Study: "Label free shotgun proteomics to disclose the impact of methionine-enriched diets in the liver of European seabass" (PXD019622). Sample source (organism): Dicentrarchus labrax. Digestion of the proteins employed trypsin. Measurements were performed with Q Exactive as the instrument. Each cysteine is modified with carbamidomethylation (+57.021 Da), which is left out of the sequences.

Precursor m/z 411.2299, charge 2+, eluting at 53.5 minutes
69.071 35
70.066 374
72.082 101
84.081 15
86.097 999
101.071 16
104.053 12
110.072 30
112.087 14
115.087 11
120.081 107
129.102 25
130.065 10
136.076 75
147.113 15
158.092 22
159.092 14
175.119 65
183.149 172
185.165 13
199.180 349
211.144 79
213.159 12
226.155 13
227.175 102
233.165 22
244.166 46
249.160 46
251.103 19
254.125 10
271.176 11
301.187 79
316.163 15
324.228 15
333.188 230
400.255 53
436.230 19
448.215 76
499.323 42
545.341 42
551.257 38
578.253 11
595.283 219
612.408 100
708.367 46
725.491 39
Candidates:
#1 ILFDGTR: firm, 99%
Formula: C37H60N10O11
Monoisotopic mass: 820.4443 Da
Explained intensity: 58%
Bonds covered: 5 of 6
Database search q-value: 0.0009
Organism: Dicentrarchus labrax
Measured neutral mass: 820.445 Da
Assigned peaks: 175.12 (y1 +R), 333.19 (y3 +GT), 448.22 (y4 +D), 595.28 (y5 +F), 708.37 (y6 +L), 227.18 (b2 +IL), 158.09 (y1-NH3), 316.16 (y3-NH3), 578.25 (y5-NH3), 199.18 (a2), 86.10 (L/I immonium), 112.09 (R-NH3 immonium), 120.08 (F immonium)